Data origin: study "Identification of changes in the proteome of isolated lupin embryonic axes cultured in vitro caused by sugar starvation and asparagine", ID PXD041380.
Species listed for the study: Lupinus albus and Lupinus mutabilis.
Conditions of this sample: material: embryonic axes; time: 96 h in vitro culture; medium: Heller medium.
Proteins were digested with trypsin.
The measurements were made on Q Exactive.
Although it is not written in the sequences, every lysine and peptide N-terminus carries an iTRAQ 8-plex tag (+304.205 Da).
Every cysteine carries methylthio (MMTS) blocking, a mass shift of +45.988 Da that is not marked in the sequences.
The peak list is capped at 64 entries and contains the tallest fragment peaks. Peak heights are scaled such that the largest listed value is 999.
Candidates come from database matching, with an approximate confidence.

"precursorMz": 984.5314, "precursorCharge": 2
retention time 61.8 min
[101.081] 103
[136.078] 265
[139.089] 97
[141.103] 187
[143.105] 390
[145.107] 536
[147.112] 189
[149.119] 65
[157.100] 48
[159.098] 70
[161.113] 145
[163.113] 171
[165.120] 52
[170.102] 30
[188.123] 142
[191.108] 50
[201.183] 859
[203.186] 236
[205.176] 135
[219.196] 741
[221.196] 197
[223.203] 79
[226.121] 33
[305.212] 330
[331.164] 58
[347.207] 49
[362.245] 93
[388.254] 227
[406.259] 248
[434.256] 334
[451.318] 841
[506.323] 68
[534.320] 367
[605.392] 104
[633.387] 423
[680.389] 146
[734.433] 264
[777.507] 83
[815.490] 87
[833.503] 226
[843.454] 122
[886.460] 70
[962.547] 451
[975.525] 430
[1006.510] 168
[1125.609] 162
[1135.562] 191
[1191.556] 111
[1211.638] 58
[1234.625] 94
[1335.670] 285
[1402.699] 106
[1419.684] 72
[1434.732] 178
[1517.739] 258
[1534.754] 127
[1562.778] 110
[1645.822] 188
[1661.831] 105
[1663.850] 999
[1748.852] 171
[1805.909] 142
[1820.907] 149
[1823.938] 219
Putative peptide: TQVTVEYYNDK [0.99]
Elemental formula: C74[13C]14H138N20[15N]2O28
Calculated mass: 1967.0461 Da
Cleavages seen: 10 of 10
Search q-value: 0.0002
Measured neutral mass: 1967.048 Da
Residues whose order the peaks leave open: none
Peaks accounted for: y_1 at 451.318, y_3 at 680.389, y_4 at 843.454, y_5 at 1006.510, y_6 at 1135.562, y_7 at 1234.625, y_8 at 1335.670, y_9 at 1434.732, b_1 at 406.259, b_2 at 534.320, b_3 at 633.387, b_4 at 734.433, b_5 at 833.503, b_6 at 962.547, b_7 at 1125.609, b_9 at 1402.699, b_10 at 1517.739, b_5-H2O at 815.490, a_2 at 506.323, a_3 at 605.392, precursor-H2O^2 at 975.525, immonium Y at 136.078, tag ion at 305.212